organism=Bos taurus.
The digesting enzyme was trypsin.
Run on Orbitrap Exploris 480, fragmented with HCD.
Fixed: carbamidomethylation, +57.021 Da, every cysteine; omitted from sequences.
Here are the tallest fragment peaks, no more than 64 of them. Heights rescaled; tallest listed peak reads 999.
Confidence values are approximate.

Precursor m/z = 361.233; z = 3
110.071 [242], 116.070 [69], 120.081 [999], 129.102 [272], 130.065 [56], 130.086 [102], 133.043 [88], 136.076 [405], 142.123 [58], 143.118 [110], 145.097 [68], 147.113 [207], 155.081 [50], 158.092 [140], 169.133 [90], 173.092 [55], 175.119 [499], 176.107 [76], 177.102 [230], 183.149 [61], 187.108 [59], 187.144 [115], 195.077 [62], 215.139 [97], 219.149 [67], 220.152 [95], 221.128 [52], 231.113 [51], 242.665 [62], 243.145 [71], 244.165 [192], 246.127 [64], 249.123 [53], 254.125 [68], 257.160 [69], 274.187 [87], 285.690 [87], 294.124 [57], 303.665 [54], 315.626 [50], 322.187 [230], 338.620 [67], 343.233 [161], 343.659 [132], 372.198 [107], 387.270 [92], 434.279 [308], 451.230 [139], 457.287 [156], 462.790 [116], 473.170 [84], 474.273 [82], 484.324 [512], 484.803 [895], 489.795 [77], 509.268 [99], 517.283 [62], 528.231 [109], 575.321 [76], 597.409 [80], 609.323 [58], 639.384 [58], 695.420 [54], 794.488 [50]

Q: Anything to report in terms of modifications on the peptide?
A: Nope.

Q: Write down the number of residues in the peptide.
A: Peptide length = 9 residues.

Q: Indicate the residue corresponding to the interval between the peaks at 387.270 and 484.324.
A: Gap of 97.054 observed, consistent with residue mass 97.053 for proline (P).

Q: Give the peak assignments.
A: 175.119 -> y_1 +R, 274.187 -> y_2 +V, 387.270 -> y_3 +I, 484.324 -> y_4 +P, 242.665 -> y_4^2, 597.409 -> y_5 +I, 434.279 -> y_7^2 +NR, 484.803 -> y_8^2 +T, 215.139 -> b_2 +LT, 243.145 -> b_4^2 +NR, 695.420 -> b_6 +IP, 158.092 -> y_1-NH3, 257.160 -> y_2-NH3, 187.144 -> a_2, 372.198 -> internal TNR

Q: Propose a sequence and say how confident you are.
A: LTNRIPIVR
Certainty: 99%

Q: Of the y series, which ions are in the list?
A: y1, y2, y3, y4, y5, y7 and y8.

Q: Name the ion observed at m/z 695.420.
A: For m/z 695.420, the assignment is b_6: the first 6 residues (LTNRIP), charge 1+.

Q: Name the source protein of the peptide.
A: Sodium-driven chloride bicarbonate exchanger (SLC4A10, Q32LP4), residues 228 to 236.

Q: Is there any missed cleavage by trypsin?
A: Missed cleavage count: 1; located after R4.